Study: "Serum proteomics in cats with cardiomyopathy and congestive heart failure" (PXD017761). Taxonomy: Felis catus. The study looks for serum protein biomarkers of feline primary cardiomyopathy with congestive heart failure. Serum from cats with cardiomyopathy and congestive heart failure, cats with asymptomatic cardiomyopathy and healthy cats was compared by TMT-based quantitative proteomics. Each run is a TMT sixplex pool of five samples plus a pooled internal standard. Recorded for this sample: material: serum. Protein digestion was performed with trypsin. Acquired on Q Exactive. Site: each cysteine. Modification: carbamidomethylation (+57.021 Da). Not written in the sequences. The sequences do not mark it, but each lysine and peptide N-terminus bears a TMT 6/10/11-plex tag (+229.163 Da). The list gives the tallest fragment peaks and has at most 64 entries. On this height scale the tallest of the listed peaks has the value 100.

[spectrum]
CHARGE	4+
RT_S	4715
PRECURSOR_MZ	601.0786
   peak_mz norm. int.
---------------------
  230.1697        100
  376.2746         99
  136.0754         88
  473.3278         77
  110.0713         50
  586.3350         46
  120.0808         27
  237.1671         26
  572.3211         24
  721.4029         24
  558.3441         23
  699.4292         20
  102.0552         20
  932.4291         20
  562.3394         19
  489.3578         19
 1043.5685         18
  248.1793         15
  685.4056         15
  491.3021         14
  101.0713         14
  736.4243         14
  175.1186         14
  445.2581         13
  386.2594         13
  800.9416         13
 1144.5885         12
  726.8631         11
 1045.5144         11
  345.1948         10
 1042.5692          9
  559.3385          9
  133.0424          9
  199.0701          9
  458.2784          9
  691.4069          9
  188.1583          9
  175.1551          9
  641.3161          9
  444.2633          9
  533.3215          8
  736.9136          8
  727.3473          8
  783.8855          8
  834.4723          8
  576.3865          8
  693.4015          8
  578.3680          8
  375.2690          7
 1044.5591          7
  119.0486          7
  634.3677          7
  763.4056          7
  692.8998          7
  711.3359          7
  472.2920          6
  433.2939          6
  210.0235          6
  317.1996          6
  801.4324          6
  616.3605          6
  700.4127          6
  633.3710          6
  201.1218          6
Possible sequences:
#1 CINAEDIVHNGIVYTPK - 90%
Mods: only the fixed ones
Formula: C101[13C]8H175N25[15N]2O31S
Mass error: -1.0 ppm
Backbone bonds with an ion: 7 of 16
Marked peaks:
102.0552 → imm E
110.0713 → imm H
133.0424 → imm C(cam)
136.0754 → imm Y
230.1697 → whole tag
237.1671 → y2++
376.2746 → y1
473.3278 → y2
641.3161 → b9++
726.8631 → b11++
932.4291 → b6
1045.5144 → b7
1144.5885 → b8